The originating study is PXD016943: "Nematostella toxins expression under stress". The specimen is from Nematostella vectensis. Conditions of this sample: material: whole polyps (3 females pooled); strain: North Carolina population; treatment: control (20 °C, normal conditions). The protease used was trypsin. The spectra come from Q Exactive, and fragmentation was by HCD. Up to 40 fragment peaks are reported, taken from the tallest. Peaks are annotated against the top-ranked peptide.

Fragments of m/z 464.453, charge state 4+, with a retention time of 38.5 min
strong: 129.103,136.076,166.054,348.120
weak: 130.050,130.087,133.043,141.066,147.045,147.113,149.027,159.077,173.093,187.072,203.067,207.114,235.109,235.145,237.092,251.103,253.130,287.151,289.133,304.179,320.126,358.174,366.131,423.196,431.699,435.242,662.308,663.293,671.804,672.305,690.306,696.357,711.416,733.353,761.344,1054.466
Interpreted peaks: 147.113 -> y1; 435.242 -> y3; 696.357 -> y5; 1054.466 -> y8; 671.804 -> y10++; 235.109 -> b2; 129.103 -> y1-H2O; 130.087 -> y1-NH3; 663.293 -> y10-NH3++; 207.114 -> a2; 159.077 -> AD-CO internal; 187.072 -> AD internal; 289.133 -> C(+57.02)K internal; 358.174 -> KND internal; 133.043 -> imm. C(cam); 136.076 -> imm. Y; 672.305 -> y10++ iso1
Peptide: YADYC(+57.02)KNDENFC(+57.02)KK
Assignment confidence: 90%
Mods: carbamidomethylation on C5 and carbamidomethylation on C12
Elemental formula: C79H115N21O27S2
Theoretical neutral mass: 1853.7713 Da
Share of listed intensity explained: 55%
Bond coverage: 6 of 13
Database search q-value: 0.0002
Species: Nematostella vectensis
Order not shown by the fragments: Y1-A2, D3-Y4, C5-K6, N7-E9, N10-F11, C12-K13